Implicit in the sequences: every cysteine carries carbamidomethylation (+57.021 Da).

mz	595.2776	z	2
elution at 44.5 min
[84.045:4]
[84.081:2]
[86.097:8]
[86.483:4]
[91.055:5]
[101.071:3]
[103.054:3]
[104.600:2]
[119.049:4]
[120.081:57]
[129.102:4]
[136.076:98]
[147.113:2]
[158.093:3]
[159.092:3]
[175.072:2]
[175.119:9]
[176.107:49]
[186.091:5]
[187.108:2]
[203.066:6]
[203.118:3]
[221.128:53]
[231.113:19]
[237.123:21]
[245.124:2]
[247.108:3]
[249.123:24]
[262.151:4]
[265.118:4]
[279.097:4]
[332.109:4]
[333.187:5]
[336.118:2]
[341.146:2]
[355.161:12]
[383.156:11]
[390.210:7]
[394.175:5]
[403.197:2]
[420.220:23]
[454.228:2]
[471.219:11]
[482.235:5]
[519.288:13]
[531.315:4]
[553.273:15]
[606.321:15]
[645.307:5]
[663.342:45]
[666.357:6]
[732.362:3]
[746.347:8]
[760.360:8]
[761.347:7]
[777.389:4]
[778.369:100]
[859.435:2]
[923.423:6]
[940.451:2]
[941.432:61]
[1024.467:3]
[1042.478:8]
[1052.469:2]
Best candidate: FTYN[+0.9840]GSVSASR (secure)
Mods: deamidation on N4
Chemical formula: C51H76N14O19
Calculated monoisotopic mass: 1188.5411 Da
Error: -0.4 ppm
Species: Segatella baroniae
Annotated peaks:
778.37	y8
136.08	immonium Y
941.43	y9
120.08	immonium F
221.13	a2
663.34	y7
249.12	b2
420.22	y4
237.12	int. TY-CO
231.11	b2-H2O
606.32	y6
519.29	y5
471.22	y9++
175.12	y1
1042.48	y10
760.36	y8-H2O
761.35	y8-NH3
923.42	y9-H2O
394.18	b3-H2O
333.19	y3
279.10	int. YN[+0.9840]
262.15	y2
265.12	int. TY
158.09	y1-NH3
247.11	int. TY-H2O
1024.47	y10-H2O
245.12	y2-NH3
187.11	int. SV
403.20	y4-NH3
336.12	int. YN[+0.9840]G

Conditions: Sample organism: Segatella baroniae B14. Protein extraction, SDS-PAGE, in-gel tryptic digest, STAGE tips; nano-LC (C18, 110 min gradient) on Q Exactive HF-X, label-free quantification with MaxQuant. Sample details: strain: B14; material: cells; medium: M2-B. Proteins were subjected to digestion with trypsin. Fragmentation method: HCD.